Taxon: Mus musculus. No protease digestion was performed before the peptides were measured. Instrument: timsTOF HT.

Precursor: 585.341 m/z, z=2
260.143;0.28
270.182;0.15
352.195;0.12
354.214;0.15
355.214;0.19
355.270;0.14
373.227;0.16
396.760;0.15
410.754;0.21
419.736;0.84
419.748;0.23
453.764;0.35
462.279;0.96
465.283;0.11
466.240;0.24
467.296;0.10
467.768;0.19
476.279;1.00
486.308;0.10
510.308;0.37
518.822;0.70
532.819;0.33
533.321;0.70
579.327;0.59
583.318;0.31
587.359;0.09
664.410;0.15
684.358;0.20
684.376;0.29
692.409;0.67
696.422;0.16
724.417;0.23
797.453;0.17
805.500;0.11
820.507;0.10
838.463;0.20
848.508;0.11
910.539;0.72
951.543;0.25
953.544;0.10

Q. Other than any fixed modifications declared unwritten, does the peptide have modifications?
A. Negative.

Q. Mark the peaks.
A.
ion	m/z
y5	583.318
y6 +T	684.376
y7 +L	797.453
y8 +L	910.539
b2 +MK	260.143
b3 +L	373.227
b4 +L	486.308
b5 +T	587.359
b6 +H	724.417
b7 +N	838.463
b7²⁺	419.736
b8 +L	951.543
b8²⁺	476.279
b9²⁺ +L	532.819
b3-H2O	355.214
b8-NH3²⁺	467.768
a6	696.422
LTH internal	352.195
KLL internal	355.270
LLTH internal	465.283
LTHN internal	466.240

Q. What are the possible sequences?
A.
- MKLLTHNLLS (prob. 99%)

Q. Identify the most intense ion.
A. m/z 476.279 is b8²⁺: the first 8 residues (MKLLTHNL), charge 2+.